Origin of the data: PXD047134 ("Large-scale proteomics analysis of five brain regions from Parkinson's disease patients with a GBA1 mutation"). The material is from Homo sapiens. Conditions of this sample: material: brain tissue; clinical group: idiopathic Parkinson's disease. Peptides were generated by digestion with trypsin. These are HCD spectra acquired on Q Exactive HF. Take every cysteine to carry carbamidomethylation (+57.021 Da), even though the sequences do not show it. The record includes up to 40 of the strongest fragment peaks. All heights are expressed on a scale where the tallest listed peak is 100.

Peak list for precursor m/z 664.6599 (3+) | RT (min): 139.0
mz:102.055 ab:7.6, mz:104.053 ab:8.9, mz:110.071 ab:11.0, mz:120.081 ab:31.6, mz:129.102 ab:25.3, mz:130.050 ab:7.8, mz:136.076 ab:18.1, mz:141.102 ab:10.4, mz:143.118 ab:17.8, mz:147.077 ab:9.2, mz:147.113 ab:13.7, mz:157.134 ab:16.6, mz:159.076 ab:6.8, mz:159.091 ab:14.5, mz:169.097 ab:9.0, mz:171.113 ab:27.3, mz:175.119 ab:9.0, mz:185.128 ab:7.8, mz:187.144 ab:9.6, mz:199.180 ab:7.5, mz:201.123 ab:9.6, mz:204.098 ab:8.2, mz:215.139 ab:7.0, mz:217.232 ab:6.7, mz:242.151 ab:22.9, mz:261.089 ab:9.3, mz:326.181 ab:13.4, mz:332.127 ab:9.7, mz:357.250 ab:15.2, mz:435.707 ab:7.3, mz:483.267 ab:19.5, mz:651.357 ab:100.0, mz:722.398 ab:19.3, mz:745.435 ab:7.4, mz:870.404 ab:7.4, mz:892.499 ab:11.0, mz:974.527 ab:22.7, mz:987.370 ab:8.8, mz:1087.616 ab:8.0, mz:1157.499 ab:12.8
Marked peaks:
175.119: y1
483.267: y4
651.357: y6
326.181: y6++
722.398: y7
892.499: y9
261.089: b2
332.127: b3
1157.499: b11
102.055: E immonium
104.053: M immonium
159.091: W immonium
Putative IDs:
- MEAWGGPEELGLAPAPNPR	99%
PTMs: none
Molecular formula: C88H134N24O27S
Theoretical neutral mass: 1990.9571 Da
Error: +0.4 ppm
Matched intensity: 39%
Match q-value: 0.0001
Protein match: Protein shisa-7 (SHISA7, A6NL88)
Position in protein: 363-381
Probably mixed in: VAAIDNGLAFPLK (2+), giving y1 147.113, b2 171.113, b3 242.151, y3 357.250, y9 974.527, y10 1087.616